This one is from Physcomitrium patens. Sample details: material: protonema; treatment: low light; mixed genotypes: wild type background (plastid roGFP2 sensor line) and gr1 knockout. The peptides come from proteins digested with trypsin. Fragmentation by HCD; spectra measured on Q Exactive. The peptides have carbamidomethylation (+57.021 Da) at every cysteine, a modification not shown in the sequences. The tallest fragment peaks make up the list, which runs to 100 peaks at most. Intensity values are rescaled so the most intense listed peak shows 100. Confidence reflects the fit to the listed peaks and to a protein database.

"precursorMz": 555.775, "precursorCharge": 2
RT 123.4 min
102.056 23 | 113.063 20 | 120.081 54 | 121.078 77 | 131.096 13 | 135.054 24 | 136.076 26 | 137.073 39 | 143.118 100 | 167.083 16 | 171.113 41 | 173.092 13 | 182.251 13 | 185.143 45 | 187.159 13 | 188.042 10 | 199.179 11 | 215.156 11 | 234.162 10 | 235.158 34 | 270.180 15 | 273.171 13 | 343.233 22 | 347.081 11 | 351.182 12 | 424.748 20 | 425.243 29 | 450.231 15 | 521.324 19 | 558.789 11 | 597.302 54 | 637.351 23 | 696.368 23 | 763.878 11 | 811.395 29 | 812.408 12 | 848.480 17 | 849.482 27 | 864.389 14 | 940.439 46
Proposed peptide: GIEDVFTSSR
Estimated probability: 99%
Chemical formula: C47H75N13O18; Backbone bonds with an ion: 5 of 9; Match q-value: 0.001; Measured neutral mass: 1109.535 Da; Specificity: one end was not made by the enzyme; Residues the ladder does not order: G1-I2, T7-R10
Peak assignments: 450.231 y4; 597.302 y5; 696.368 y6; 811.395 y7; 940.439 y8; 171.113 b2; 143.118 a2; 102.056 imm(E); 120.081 imm(F)